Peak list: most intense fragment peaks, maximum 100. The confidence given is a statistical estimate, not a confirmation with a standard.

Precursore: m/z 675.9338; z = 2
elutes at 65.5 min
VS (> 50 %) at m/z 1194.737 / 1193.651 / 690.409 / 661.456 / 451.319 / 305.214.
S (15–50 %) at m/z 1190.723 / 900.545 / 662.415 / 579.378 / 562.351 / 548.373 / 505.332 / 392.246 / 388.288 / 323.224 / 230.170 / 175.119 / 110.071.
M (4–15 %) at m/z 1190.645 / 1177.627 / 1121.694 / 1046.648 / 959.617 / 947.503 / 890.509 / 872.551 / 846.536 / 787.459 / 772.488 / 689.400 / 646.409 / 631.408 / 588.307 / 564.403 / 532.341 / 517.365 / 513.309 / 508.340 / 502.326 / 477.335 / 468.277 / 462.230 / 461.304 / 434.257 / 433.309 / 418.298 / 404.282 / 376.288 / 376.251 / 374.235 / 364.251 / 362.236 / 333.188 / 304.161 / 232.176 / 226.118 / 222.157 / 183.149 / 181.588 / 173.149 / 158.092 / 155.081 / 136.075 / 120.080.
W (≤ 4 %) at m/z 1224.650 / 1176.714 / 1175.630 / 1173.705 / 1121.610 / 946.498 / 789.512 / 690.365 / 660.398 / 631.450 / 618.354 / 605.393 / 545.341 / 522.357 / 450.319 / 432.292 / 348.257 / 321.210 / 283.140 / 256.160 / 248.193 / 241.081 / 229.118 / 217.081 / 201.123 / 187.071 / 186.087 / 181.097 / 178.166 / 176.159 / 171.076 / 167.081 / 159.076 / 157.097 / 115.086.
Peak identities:
ion	m/z
int. GQP	283.140
intact tag	305.214
a1	364.251
b1	392.246
y1-H2O	433.309
y1	451.319
a2	477.335
b2	505.332
b3	562.351
y2	564.403
y3	661.456
a4	662.415
b4	690.409
y4-NH3	772.488
b5	787.459
y4	789.512
y5	846.536
a6	872.551
b6	900.545
y6	959.617
Likeliest peptide: (+304.21)-SLGQPIK(+304.21) (confident, 99%)
PTMs: a TMTpro tag on the N-terminus and a TMTpro tag on K7
Calculated mass: 1349.8528 Da
Error: +0.2 ppm
Backbone bonds with an ion: 6 of 6
Source protein: Heat shock 70 kDa protein 4 (Hspa4, Q61316)
Organism: Mus musculus
Order taken from the database: none

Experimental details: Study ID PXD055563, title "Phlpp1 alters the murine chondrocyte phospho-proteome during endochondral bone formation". Biological source: Mus musculus. Experimental condition: material: chondrocytes; extract: total protein (unenriched); fraction: 02. The protein sample was treated with trypsin for digestion. MS instrument: Orbitrap Fusion Lumos.